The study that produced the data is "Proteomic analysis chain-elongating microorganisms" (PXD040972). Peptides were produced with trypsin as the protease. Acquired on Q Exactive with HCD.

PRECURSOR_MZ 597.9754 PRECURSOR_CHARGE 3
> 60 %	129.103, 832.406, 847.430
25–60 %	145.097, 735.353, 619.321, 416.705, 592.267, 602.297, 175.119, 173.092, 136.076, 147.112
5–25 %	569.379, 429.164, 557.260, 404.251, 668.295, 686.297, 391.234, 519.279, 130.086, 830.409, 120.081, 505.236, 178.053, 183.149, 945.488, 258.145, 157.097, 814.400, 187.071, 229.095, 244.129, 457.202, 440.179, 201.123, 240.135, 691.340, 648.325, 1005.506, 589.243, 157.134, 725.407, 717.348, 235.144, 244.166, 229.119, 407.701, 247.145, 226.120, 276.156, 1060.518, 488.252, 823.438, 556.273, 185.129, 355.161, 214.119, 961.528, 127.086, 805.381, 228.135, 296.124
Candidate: KYVNNLDLPSEDKEK
Probability: 0.99
Modified residues: none; Precursor mass error: -0.4 ppm; Explained intensity: 64%; Bond coverage: 11 of 14
What each peak is: 147.112 y1, 276.156 y2, 404.251 y3, 519.279 y4, 648.325 y5, 735.353 y6, 832.406 y7, 416.705 y7^2, 945.488 y8, 1060.518 y9, 391.234 b3, 619.321 b5, 847.430 b7, 129.103 y1-H2O, 130.086 y1-NH3, 258.145 y2-H2O, 717.348 y6-H2O, 814.400 y7-H2O, 407.701 y7-H2O^2, 488.252 b4-NH3, 602.297 b5-NH3, 830.409 b7-NH3, 201.123 int. LD-CO, 214.119 int. VN, 228.135 int. NL, 229.095 int. NN, 229.119 int. LD, 244.129 int. DK, 429.164 int. PSED, 457.202 int. NNLD, 557.260 int. PSEDK, 686.297 int. PSEDKE, 136.076 Imm-Y